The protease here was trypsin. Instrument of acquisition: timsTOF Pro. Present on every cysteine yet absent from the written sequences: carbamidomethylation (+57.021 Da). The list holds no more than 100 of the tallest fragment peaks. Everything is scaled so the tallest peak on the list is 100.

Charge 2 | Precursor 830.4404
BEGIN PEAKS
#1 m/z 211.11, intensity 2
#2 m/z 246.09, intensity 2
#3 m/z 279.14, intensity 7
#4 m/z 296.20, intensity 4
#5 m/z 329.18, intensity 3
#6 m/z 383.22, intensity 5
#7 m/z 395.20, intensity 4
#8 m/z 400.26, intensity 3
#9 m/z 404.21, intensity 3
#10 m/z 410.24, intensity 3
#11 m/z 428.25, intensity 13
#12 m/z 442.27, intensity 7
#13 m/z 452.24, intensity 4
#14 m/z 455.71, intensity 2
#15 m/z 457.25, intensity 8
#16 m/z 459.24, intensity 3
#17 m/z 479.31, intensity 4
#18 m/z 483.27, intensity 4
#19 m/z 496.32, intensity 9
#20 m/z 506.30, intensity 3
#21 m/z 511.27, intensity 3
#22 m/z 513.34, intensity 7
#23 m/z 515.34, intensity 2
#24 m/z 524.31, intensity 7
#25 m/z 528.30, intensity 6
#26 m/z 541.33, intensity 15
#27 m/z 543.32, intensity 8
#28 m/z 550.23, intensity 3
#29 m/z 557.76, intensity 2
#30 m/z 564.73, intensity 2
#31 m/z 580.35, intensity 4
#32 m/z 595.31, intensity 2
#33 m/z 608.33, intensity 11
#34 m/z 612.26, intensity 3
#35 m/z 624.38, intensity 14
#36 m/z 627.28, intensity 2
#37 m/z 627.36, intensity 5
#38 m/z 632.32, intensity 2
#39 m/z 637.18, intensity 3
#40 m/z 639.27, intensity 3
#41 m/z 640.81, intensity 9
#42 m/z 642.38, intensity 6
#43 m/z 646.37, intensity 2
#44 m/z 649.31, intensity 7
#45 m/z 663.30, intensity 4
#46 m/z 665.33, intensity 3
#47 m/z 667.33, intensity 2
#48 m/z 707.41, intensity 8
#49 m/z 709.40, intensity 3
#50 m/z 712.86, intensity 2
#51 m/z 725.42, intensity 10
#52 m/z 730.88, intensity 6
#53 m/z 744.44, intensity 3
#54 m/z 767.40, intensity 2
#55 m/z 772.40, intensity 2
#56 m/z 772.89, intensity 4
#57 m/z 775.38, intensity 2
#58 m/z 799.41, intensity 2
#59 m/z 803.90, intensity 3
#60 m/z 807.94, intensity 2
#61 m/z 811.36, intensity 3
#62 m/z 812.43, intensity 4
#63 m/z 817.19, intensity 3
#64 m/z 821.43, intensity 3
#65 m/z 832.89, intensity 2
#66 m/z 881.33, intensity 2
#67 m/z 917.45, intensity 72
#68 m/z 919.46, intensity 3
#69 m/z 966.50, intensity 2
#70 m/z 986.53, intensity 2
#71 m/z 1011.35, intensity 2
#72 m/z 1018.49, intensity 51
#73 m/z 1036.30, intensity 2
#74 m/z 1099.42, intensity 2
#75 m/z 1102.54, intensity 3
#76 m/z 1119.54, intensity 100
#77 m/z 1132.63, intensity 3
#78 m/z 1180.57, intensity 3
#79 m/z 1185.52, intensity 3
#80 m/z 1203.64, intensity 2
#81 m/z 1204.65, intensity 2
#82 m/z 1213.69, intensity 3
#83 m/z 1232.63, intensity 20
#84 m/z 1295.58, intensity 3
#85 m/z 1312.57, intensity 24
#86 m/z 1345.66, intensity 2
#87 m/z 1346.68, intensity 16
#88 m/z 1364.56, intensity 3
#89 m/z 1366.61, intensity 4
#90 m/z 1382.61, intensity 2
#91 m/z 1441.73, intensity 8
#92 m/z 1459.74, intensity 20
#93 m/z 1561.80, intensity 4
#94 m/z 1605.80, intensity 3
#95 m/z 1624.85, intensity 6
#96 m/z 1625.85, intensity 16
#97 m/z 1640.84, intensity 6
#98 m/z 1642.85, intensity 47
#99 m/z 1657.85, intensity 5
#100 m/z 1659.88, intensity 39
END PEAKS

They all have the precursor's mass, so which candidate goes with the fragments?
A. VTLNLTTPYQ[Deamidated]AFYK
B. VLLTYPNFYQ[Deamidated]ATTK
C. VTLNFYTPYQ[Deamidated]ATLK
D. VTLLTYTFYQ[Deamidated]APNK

Option A. Tally of matched b and y ions: 10 for A, 0 for B, 5 for C and 2 for D.

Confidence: probable
What each peak is:
296.20  b3-H2O
329.18  int. TLN
400.26  a4
410.24  b4-H2O
428.25  b4
442.27  int. TLNL
457.25  y3
513.34  a5
524.31  b5-NH3
541.33  b5
642.38  b6
665.33  y11-NH3²⁺
725.42  b7-H2O
772.40  y13-NH3²⁺
821.43  precursor-H2O²⁺
917.45  y7
986.53  b9-NH3
1018.49  y8
1119.54  y9
1203.64  b11
1204.65  b11 M+1
1232.63  y10
1346.68  y11
1441.73  y12-H2O
1659.88  precursor